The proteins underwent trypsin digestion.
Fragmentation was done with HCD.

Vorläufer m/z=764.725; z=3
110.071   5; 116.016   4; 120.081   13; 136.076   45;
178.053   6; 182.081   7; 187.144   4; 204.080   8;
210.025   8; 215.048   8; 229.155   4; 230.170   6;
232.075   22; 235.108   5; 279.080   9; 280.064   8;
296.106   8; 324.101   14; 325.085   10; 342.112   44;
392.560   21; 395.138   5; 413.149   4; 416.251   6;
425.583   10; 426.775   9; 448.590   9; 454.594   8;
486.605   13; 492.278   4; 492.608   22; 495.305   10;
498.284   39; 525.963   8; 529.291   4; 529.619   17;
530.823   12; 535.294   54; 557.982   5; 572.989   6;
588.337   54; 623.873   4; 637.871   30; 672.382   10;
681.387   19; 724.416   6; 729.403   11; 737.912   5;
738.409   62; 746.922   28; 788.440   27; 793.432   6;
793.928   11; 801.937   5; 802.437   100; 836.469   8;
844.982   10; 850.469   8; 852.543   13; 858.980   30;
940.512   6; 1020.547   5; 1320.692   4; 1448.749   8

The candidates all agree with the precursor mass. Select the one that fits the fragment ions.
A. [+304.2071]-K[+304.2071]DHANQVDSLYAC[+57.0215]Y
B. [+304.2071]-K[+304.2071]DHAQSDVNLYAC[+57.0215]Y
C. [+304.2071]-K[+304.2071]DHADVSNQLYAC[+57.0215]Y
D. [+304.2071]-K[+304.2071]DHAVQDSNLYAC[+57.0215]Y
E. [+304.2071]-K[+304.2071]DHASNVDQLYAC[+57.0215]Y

Choose C, [+304.2071]-K[+304.2071]DHADVSNQLYAC[+57.0215]Y. Matched b and y fragment ions: 10 for A, 10 for B, 14 for C, 10 for D and 11 for E.

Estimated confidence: very strong
Explained peaks: 802.437 is b9^2+, 738.409 is b8^2+, 588.337 is b5^2+, 136.076 is Imm-Y, 342.112 is y2, 858.980 is b10^2+, 637.871 is b6^2+, 232.075 is internal AC[+57.0215], 681.387 is b7^2+, 324.101 is y2-18, 852.543 is b2, 530.823 is b4^2+, 793.928 is b9-17^2+, 729.403 is b8-18^2+, 672.382 is b7-18^2+, 495.305 is b3^2+, 426.775 is b2^2+, 204.080 is internal AC[+57.0215]-28, 850.469 is b10-17^2+, 182.081 is y1, 793.432 is b9-18^2+, 940.512 is b11^2+, 395.138 is y3-18, 110.071 is Imm-H, 235.108 is internal YA, 413.149 is y3